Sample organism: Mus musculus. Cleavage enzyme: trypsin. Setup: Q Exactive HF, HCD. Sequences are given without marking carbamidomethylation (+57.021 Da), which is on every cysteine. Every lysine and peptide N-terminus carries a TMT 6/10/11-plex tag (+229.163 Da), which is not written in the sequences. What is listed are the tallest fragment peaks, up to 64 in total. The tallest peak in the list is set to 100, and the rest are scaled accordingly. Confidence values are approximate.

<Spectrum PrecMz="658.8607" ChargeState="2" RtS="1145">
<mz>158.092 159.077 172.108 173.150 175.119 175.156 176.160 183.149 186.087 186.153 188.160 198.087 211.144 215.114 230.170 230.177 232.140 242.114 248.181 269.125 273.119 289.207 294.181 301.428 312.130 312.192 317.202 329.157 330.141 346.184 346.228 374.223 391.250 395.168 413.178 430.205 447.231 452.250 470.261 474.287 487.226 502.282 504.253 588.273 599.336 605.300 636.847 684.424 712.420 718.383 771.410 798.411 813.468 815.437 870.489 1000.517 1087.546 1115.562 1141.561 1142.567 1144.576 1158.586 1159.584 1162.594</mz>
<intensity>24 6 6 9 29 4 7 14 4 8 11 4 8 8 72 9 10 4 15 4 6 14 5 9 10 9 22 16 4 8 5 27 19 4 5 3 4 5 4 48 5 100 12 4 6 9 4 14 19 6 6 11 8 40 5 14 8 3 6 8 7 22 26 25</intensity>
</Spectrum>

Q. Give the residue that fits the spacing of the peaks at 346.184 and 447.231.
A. A difference of 101.047 is observed; it matches threonine (T), residue mass 101.048.

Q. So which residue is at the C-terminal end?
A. Arginine, written R.

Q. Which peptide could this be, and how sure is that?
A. SGQPLTGTNGR (0.99)

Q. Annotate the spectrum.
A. {"y1": 175.12, "y2": 232.14, "y3": 346.18, "y4": 447.23, "y5": 504.25, "y6": 605.30, "y7": 718.38, "y8": 815.44, "y10": 1000.52, "b1": 317.20, "b2": 374.22, "b3": 502.28, "b4": 599.34, "b5": 712.42, "b6": 813.47, "b7": 870.49, "y1-NH3": 158.09, "y2-NH3": 215.11, "y3-NH3": 329.16, "y4-NH3": 430.21, "y5-NH3": 487.23, "y6-NH3": 588.27, "y8-NH3": 798.41, "a1": 289.21, "a2": 346.23, "a3": 474.29, "a5": 684.42, "internal TG": 159.08, "internal PL-CO": 183.15, "internal GQ": 186.09, "internal PL": 211.14, "internal GTN": 273.12, "internal PLT-H2O": 294.18, "internal PLT": 312.19, "internal GTNG": 330.14, "internal PLTGT": 470.26, "cleaved tag": 230.17}

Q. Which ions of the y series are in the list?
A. y1, y2, y3, y4, y5, y6, y7, y8 and y10.

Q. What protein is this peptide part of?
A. Myotubularin-related protein 9 (Mtmr9, Q9Z2D0), residues 202 to 212.

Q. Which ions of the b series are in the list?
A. b1, b2, b3, b4, b5, b6 and b7.